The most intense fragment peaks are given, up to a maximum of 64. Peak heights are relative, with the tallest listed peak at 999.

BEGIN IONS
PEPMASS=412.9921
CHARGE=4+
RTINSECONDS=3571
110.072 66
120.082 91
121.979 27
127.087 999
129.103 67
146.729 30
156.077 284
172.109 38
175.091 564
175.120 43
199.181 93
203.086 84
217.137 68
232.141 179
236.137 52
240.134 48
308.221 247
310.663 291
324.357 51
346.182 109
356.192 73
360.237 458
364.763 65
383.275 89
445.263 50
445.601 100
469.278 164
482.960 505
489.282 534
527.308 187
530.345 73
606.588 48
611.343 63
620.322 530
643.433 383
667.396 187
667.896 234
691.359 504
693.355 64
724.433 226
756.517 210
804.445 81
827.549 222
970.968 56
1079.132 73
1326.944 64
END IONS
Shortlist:
  AMLLRLFLAMEKGR (prob. 99%)
Modified residues: none
Elemental formula: C74H129N21O17S2
Calculated monoisotopic mass: 1647.9317 Da
Mass error: +4.6 ppm
Matched intensity: 54%
Bond coverage: 9 of 13
Organism: Homo sapiens
Observed mass: 1647.939 Da
Order not fixed by the main ion series: A1-M2, L4-F7
Annotated peaks:
a2 175.091
y4 489.282
y5 620.322
y12+++ 482.960
y6 691.359
y3 360.237
y5++ 310.663
y11++ iso1 667.896
y11++ 667.396
y2 232.141
y6++ 346.182
immonium F 120.082
LLR internal 383.275
b2 203.086
y7 804.445
LRLF internal 530.345
y4-H2O++ 236.137
y11+++ 445.263
y1 175.120
y3-NH3++ 172.109

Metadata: Species sampled: Homo sapiens. Digestion: trypsin. Acquired with HCD fragmentation.